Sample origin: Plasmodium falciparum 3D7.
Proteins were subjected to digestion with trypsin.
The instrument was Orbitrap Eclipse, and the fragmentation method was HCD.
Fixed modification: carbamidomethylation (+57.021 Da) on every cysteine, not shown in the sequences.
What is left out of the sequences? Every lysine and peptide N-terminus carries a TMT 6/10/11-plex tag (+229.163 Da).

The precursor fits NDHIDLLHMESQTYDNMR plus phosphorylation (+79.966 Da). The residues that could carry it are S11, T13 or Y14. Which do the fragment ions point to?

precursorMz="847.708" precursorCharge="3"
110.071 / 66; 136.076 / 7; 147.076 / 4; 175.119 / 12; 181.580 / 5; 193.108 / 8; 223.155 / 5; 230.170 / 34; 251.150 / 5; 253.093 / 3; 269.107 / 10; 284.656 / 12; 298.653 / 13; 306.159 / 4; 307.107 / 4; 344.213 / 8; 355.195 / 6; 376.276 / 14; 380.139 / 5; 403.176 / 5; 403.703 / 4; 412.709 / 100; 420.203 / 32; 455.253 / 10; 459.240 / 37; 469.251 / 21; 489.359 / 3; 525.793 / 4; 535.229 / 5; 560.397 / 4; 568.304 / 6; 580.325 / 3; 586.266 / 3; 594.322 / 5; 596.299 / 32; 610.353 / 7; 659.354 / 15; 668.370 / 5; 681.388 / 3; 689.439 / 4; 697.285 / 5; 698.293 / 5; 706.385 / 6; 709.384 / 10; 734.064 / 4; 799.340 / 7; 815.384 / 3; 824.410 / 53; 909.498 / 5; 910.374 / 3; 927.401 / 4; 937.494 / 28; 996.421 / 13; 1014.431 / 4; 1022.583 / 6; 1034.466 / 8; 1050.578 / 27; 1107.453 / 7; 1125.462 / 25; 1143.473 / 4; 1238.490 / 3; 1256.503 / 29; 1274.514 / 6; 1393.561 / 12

S11 bears the modification, and the peptide is NDHIDLLHMES(ph)QTYDNMR. A modification at S11 accounts for y6+ at 799.340 and y7+ at 927.401, whereas one at T13 does not. Evidence: y5+ at 698.293, y6+ at 799.340 and y7+ at 927.401. Fits S11. Does not fit Y14.

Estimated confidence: 99%
Labelled peaks: 110.071 (Imm-H), 136.076 (Imm-Y), 175.119 (y1+), 223.155 (int(HI-CO)), 230.170 (cleaved tag), 251.150 (int(HI)), 253.093 (int(DH)), 269.107 (int(HM)), 298.653 (b3++), 306.159 (y2+), 344.213 (b1+), 355.195 (b4++), 403.176 (y3-NH3+), 403.703 (b5-H2O++), 412.709 (b5++), 420.203 (y3+), 459.240 (b2+), 469.251 (b6++), 525.793 (b7++), 535.229 (y4+), 568.304 (a3+), 594.322 (b8++), 596.299 (b3+), 681.388 (a4+), 697.285 (y11-H3PO4++), 698.293 (y5+), 709.384 (b4+), 799.340 (y6+), 824.410 (b5+), 909.498 (a6+), 910.374 (y7-NH3+), 927.401 (y7+), 937.494 (b6+), 996.421 (y8-H3PO4+), 1022.583 (a7+), 1050.578 (b7+), 1125.462 (y9-H3PO4+), 1256.503 (y10-H3PO4+), 1393.561 (y11-H3PO4+)